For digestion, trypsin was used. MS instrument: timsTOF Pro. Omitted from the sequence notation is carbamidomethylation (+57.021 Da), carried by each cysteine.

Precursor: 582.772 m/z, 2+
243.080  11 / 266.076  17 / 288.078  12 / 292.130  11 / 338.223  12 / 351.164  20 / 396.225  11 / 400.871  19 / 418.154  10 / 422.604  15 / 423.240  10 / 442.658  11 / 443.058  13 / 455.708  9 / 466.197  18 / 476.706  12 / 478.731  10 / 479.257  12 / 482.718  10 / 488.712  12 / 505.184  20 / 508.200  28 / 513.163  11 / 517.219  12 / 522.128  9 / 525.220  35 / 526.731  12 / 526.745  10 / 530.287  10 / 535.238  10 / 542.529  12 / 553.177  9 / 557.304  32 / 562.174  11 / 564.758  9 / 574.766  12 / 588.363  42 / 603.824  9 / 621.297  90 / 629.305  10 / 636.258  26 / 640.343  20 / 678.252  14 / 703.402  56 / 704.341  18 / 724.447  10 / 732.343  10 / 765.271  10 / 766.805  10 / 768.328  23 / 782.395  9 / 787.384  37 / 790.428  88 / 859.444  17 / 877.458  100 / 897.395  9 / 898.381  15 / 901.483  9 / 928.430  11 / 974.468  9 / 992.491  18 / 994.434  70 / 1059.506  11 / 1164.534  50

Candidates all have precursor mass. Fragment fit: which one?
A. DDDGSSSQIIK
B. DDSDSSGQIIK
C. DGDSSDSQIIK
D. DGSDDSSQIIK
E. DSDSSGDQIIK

Best fit: C

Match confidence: secure
Annotation: y5 at 588.363 | y6 +D at 703.402 | y7 +S at 790.428 | y8 +S at 877.458 | y9 +D at 992.491 | b3 +DGD at 288.078 | y8-H2O at 859.444 | y9-H2O at 974.468 | prec at 1164.534 | int SDSQ at 418.154